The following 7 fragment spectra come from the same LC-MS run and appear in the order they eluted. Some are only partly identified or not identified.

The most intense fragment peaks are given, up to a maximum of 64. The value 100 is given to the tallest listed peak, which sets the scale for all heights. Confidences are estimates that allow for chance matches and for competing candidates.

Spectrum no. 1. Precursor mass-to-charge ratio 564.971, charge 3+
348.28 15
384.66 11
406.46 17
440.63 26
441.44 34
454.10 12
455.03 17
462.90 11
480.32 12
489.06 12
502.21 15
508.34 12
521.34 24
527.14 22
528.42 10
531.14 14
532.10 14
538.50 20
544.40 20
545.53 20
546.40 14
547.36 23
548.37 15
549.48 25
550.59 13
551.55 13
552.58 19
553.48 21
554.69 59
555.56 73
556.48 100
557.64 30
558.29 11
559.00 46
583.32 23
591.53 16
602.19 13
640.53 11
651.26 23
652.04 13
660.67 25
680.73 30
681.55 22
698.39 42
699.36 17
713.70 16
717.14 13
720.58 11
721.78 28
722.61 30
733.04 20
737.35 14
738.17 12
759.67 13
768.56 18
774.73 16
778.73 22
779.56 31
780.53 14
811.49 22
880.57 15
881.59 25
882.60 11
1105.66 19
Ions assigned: y5 = 698.39; y6 = 811.49; y6^2+ = 406.46; y7^2+ = 462.90; y9^2+ = 583.32; b5 = 640.53; b6 = 768.56; b7 = 881.59; b7^2+ = 441.44; b12^2+ = 759.67; b9-18 = 1105.66; prec-18^3+ = 559.00; y5 iso1 = 699.36; b7 iso1 = 882.60
Match: LREQLQLLEEQHR selected as M+1
Confidence: low, 45%
Other candidates: LREQ[+0.9840]LQLLEEQHR (very low, 15%); IDQVNQLLELDHQK (very low, 10%); LREQLQ[+0.9840]LLEEQHR (very low, 10%)

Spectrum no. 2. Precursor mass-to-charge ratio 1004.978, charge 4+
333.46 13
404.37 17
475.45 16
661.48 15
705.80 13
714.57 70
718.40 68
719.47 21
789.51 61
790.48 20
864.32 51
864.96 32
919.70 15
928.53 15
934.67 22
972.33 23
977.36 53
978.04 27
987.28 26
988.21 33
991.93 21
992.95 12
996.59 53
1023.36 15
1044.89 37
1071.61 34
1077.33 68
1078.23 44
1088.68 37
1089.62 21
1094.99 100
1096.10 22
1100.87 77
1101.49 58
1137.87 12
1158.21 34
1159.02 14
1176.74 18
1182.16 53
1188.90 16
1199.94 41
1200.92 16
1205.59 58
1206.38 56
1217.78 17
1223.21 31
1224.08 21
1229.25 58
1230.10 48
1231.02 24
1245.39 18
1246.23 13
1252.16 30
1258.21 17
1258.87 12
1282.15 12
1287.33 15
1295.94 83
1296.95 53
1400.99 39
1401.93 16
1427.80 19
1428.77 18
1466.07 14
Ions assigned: y3 = 333.46; y4 = 404.37; y5 = 475.45; y7 = 661.48; y8 = 718.40; y9 = 789.51; y12 = 1088.68; y13 = 1217.78; y15 = 1427.80; y15^2+ = 714.57; y21^2+ = 1023.36; y30^3+ = 991.93; b17^2+ = 987.28; b20^2+ = 1137.87; b22^2+ = 1245.39; b23^2+ = 1295.94; b23^3+ = 864.32; b25^2+ = 1400.99; b26^3+ = 977.36; b27^3+ = 996.59; b29^3+ = 1077.33; b30^3+ = 1100.87; b34^3+ = 1205.59; b35^3+ = 1229.25; b36^3+ = 1258.21; b18^2+ or b8 = 1044.89; y34^3+ or b32^3+ = 1158.21; y8 iso1 = 719.47; y9 iso1 = 790.48; y12 iso1 = 1089.62; y15 iso1 = 1428.77
Match: FREIQQELSSGRNEGQLN[+0.9840]GETNTPIEGNQAGDAAASAR
Confidence: low, 50%
Other candidates: FREIQQELSSGRN[+0.9840]EGQLNGETNTPIEGNQAGDAAASAR (very low, 10%); FREIQQELSSGRNEGQLNGETN[+0.9840]TPIEGNQAGDAAASAR (very low, 5%); FREIQQELSSGR[+0.9840]NEGQLNGETNTPIEGNQAGDAAASAR (very low, 5%)
Positional isomers that this scan does not fully resolve.

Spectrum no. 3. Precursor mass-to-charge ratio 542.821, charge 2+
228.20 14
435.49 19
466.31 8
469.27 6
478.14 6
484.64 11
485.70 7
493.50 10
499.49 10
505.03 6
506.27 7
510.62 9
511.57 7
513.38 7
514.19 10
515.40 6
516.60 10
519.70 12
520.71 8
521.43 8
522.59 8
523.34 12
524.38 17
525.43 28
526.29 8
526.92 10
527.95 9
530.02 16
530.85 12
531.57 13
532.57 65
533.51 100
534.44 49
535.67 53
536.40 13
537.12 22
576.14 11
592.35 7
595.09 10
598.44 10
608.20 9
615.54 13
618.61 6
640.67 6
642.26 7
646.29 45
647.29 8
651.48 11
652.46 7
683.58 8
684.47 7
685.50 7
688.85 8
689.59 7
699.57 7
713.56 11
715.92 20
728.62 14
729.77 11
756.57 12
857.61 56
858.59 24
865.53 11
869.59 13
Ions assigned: no assignments
Match: no reliable match

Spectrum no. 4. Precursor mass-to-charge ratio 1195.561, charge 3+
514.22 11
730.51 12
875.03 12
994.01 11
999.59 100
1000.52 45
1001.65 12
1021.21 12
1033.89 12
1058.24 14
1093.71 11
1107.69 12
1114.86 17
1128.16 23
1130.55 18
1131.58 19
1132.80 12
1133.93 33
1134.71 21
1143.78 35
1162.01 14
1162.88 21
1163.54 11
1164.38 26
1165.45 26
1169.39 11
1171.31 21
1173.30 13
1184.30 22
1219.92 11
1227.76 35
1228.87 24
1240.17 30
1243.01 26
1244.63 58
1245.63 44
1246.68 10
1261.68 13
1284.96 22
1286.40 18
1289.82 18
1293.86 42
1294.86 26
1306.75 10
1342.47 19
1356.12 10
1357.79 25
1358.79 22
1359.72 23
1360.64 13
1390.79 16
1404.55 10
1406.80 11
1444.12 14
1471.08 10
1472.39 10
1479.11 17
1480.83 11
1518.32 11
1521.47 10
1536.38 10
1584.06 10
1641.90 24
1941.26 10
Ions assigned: y8 = 999.59; y9 = 1130.55; y10 = 1244.63; y11 = 1357.79; y24^2+ = 1479.11; y25^2+ = 1536.38; y28^3+ = 1133.93; b5 = 514.22; b11 = 1261.68; b18^2+ = 1058.24; b19^2+ = 1114.86; b20^2+ = 1171.31; b22^2+ = 1293.86; b23^2+ = 1342.47; b28^2+ = 1641.90; b21^2+ or y10-17 = 1227.76; y8 iso1 = 1000.52; y10 iso1 = 1245.63; y11 iso1 = 1358.79
Match: ADAQQNKFN[+0.9840]KDQQSAFYEILNMPNLNEEQR
Confidence: low, 45%
Other candidates: ADAQQN[+0.9840]KFNKDQQSAFYEILNMPNLNEEQR (very low, 20%); ADAQQNKFNKDQQ[+0.9840]SAFYEILNMPNLNEEQR (very low, 10%); ADAQQNKFNKDQ[+0.9840]QSAFYEILNMPNLNEEQR (very low, 10%)
Positional isomers that this scan does not fully resolve.
Source protein: Immunoglobulin G-binding protein A (spa, P38507)

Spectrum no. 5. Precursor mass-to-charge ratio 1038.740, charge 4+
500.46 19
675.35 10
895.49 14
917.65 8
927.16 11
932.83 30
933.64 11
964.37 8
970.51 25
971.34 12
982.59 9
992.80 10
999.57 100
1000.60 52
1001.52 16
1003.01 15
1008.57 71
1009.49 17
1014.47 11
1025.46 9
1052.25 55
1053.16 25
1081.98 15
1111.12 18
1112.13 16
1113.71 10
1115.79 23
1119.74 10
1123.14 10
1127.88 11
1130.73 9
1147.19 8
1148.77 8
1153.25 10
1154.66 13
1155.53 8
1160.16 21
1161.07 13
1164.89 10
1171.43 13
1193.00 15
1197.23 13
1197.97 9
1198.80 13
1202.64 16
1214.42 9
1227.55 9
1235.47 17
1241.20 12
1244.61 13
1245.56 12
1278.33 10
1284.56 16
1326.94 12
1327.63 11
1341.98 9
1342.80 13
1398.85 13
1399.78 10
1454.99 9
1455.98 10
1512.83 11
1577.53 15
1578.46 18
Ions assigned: y5 = 675.35; y8 = 999.57; y8^2+ = 500.46; y10 = 1244.61; b23^2+ = 1341.98; b24^3+ = 932.83; b25^2+ = 1454.99; b26^3+ = 1008.57; b27^2+ = 1577.53; b27^3+ = 1052.25; b30^3+ = 1160.16; y10-17 = 1227.55; y8 iso1 = 1000.60; y10 iso1 = 1245.56
Match: LN[+0.9840]ESQAPKADNNFNKEQQNAFYEILNMPNLNEEQR
Confidence: very low, 15%
Other candidates: LNESQAPKADNNFNKEQQN[+0.9840]AFYEILNMPNLNEEQR (very low, 15%); LNESQAPKADNN[+0.9840]FNKEQQNAFYEILNMPNLNEEQR (very low, 15%); LNESQAPKADN[+0.9840]NFNKEQQNAFYEILNMPNLNEEQR (very low, 15%)
Positional isomers that this scan does not fully resolve.

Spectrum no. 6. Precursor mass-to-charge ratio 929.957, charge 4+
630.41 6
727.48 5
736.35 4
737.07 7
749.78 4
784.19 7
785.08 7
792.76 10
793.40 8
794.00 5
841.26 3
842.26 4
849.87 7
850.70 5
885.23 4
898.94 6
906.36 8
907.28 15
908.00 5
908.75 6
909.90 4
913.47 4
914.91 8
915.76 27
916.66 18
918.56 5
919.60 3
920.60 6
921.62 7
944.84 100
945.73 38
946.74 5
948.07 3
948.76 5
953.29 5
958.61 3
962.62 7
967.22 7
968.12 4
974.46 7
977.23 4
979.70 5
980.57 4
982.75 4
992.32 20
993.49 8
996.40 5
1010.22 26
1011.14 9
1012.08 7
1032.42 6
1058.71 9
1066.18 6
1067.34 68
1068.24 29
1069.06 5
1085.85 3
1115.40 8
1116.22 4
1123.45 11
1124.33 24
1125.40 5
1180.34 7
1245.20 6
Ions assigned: no assignments
Match: unidentified

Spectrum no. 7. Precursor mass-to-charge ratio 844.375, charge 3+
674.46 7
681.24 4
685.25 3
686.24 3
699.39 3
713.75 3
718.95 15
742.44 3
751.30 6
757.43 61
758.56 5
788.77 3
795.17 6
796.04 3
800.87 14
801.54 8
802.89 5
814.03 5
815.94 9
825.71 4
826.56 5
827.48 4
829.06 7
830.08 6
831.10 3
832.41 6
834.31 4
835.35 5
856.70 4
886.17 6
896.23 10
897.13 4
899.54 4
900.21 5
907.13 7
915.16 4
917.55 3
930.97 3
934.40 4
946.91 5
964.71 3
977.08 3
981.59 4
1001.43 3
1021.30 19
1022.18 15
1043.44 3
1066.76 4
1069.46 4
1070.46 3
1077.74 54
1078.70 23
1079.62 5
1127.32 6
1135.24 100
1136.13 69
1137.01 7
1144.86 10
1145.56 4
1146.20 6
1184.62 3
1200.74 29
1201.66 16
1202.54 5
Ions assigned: no assignments
Match: not identified

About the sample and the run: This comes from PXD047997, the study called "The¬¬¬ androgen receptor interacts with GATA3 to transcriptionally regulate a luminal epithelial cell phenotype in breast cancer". Organism: Homo sapiens. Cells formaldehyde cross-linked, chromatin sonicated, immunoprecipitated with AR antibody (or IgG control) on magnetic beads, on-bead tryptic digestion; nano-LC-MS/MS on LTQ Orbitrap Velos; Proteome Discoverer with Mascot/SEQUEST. Conditions of this sample: material: breast cancer cell line chromatin; extract: chromatin immunoprecipitation (RIME). Enzyme used for proteolysis: trypsin. Peptides were fragmented with CID and the spectra were recorded on LTQ Orbitrap Velos. Expect fragment mass errors of up to 0.5 m/z.